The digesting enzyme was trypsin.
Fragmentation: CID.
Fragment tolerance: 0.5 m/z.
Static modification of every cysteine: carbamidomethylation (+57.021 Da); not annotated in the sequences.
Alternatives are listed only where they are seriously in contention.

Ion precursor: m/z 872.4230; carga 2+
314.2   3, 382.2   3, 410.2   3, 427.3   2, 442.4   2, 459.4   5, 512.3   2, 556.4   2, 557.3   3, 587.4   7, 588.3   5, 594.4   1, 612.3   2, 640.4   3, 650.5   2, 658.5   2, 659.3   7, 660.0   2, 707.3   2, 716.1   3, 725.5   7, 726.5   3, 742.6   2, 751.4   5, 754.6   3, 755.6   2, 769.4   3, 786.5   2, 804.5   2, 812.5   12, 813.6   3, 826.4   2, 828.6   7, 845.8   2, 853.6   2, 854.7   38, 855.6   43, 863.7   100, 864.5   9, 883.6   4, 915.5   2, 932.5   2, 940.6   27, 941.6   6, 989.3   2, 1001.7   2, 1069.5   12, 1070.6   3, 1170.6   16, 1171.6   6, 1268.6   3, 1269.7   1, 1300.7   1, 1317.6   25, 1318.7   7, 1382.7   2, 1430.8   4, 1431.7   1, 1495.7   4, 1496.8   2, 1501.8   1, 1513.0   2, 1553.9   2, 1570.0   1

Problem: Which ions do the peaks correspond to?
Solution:
m/z 314.2: b_3
m/z 410.2: b_4-NH3
m/z 459.4: y_4
m/z 557.3: b_5-NH3
m/z 658.5: b_6-NH3
m/z 659.3: y_12^2
m/z 716.1: y_13^2
m/z 725.5: y_6
m/z 726.5: y_6 13C
m/z 751.4: y_14^2
m/z 786.5: b_7-H2O
m/z 812.5: y_7
m/z 813.6: y_7 13C
m/z 863.7: precursor-H2O^2
m/z 883.6: y_8
m/z 932.5: b_9
m/z 940.6: y_9
m/z 941.6: y_9 13C
m/z 1001.7: b_10-H2O
m/z 1069.5: y_10
m/z 1070.6: y_10 13C
m/z 1170.6: y_11
m/z 1171.6: y_11 13C
m/z 1268.6: b_12-NH3
m/z 1269.7: b_12-NH3 13C
m/z 1317.6: y_12
m/z 1318.7: y_12 13C
m/z 1430.8: y_13
m/z 1431.7: y_13 13C
m/z 1495.7: b_14-NH3
m/z 1496.8: b_14-NH3 13C

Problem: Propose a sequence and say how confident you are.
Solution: QNAIFTEGASHENIGR
Estimated probability: 99%

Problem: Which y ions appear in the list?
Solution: y4, y6, y7, y8, y9, y10, y11, y12, y13 and y14.